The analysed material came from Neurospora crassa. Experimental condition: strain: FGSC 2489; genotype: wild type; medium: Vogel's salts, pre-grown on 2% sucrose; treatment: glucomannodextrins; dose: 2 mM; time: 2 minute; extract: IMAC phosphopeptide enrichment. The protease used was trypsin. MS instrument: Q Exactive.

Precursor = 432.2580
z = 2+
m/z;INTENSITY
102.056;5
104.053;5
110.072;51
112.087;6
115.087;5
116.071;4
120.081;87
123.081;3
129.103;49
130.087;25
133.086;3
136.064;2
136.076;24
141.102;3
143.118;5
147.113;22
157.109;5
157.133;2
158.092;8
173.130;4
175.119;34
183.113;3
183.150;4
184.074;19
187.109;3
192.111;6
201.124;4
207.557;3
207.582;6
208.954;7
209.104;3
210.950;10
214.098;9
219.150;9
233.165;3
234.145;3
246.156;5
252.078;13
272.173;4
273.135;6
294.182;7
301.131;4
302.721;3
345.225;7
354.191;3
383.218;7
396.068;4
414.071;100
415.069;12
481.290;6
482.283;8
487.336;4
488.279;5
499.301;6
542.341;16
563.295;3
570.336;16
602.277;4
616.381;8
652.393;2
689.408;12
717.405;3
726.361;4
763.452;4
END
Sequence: RALGTAFK, 0.90
Modifications: none; Elemental formula: C39H66N12O10; Theoretical neutral mass: 862.5025 Da; Share of listed intensity explained: 35%; Backbone bonds with an ion: 3 of 7; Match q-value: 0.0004; Protein match: Small ribosomal subunit protein uS12 (crp-28, Q9HE74); Neutral mass: 862.501 Da; Residues whose order the peaks leave open: R1-T5
Identified fragments:
  147.113 y1
  294.182 y2
  499.301 b5
  570.336 b6
  717.405 b7
  129.103 y1-H2O
  130.087 y1-NH3
  481.290 b5-H2O
  542.341 a6
  689.408 a7
  112.087 imm. R-NH3
  120.081 imm. F